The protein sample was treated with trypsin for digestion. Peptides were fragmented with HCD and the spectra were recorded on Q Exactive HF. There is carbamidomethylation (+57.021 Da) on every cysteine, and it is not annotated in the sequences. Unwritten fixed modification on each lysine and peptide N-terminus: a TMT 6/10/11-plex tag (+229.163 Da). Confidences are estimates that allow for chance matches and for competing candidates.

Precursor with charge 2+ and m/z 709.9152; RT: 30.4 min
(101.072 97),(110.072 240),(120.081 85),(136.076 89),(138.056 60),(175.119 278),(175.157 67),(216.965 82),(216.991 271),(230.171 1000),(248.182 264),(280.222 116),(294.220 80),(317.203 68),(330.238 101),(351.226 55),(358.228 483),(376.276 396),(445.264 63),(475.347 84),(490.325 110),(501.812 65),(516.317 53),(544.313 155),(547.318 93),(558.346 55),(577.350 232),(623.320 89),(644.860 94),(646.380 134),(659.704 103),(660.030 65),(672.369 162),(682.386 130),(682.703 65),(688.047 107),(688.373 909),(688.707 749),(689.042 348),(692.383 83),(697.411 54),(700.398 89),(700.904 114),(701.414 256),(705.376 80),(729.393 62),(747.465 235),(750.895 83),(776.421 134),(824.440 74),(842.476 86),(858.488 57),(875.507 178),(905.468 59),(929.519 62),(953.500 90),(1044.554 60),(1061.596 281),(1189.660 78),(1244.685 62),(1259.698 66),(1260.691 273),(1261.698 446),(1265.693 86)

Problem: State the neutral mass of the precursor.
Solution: Taking the proton mass 1.00728 off the m/z and then multiplying by 2 gives 1417.816 Da.

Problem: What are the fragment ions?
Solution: 376.276 = y1 +K; 490.325 = y2 +N; 577.350 = y3 +S; 747.465 = y5 +GI; 875.507 = y6 +Q; 1061.596 = y7 +W; 358.228 = b1 +Q; 544.313 = b2 +W; 672.369 = b3 +Q; 729.393 = b4 +G; 842.476 = b5 +I; 929.519 = b6 +S; 858.488 = y6-NH3; 1044.554 = y7-NH3; 330.238 = a1; 516.317 = a2; 700.904 = p-H2O 2+; 101.072 = Q immonium; 230.171 = whole tag

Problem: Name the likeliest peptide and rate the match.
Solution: QWQGISNK
Confidence: almost certain

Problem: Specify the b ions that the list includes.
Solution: b1, b2, b3, b4, b5 and b6.

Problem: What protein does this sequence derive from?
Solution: LOC687105 protein (Arhgef16, B2GUW2), residues 621 to 628 (shared; other genes: 1).

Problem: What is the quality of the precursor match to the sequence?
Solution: Expected m/z 709.9114; deviation +5.3 ppm.